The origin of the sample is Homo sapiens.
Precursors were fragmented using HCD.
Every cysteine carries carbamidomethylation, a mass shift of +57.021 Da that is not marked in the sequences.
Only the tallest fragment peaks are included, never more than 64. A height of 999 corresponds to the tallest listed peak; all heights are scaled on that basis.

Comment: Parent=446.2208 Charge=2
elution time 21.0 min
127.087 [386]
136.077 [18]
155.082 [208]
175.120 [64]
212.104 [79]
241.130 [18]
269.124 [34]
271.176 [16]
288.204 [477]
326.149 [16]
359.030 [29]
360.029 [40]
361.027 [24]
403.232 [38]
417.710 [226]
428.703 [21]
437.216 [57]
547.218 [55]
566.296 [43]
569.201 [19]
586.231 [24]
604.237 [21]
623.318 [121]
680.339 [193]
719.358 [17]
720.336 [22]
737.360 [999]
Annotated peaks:
  127.09 a2
  136.08 immonium Y
  155.08 b2
  175.12 y1
  212.10 b3
  241.13 a4
  269.12 b4
  271.18 y2-NH3
  288.20 y2
  326.15 b5
  403.23 y3
  417.71 y8^2
  437.22 prec-H2O^2
  547.22 int(PGGGYD)
  566.30 y4
  586.23 b7-H2O
  604.24 b7
  623.32 y5
  680.34 y6
  720.34 y7-NH3
  737.36 y7
Best match: GPGGGYDLR (very strong, 99%)
Chemical formula: C38H58N12O13
Calculated mass: 890.4246 Da
Cleavages seen: 8 of 8
Protein: SH3 and cysteine-rich domain-containing protein (STAC, Q99469)
Position in protein: 242-250
Species: Homo sapiens